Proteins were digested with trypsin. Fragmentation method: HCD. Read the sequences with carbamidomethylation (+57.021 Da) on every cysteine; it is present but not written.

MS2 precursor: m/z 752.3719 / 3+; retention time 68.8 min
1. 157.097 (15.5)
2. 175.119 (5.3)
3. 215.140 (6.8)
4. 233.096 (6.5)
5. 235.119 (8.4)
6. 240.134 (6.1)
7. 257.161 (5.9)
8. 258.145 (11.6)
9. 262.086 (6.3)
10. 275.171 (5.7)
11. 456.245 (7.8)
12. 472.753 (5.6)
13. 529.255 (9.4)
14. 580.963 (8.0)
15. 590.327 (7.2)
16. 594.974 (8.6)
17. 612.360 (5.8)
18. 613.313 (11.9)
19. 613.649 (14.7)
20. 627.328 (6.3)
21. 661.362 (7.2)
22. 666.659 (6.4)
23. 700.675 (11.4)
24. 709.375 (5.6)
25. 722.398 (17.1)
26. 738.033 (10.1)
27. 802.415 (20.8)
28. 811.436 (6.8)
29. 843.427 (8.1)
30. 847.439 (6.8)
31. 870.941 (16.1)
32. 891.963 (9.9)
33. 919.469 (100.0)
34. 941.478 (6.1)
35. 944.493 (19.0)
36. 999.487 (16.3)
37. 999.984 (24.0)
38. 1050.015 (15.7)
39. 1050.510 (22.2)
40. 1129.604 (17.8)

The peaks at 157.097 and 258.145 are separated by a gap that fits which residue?
Observed difference: 101.048. Matching residue: threonine (T). Residue mass: 101.048.

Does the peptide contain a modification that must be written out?
Yes. Modification list: carbamylation on the N-terminus.

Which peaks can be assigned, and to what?
ion	m/z
y_15++	919.469
y_16++ isotope	999.984
y_17++ isotope	1050.510
y_13++	802.415
y_8+	944.493
y_12++	722.398
y_16++	999.487
y_14++	870.941
y_17++	1050.015
b_1+	157.097
y_15+++ isotope	613.649
y_15+++	613.313
b_2+	258.145
int PH	235.119
y_5+	590.327
y_6+	661.362
y_7+	847.439
y_16+++	666.659
int TC	262.086
b_2-H2O+	240.134
y_8++	472.753
y_1+	175.119

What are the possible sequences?
[Carbamyl]-ITCPHCPRVFPWASSLQR
Conf.: very strong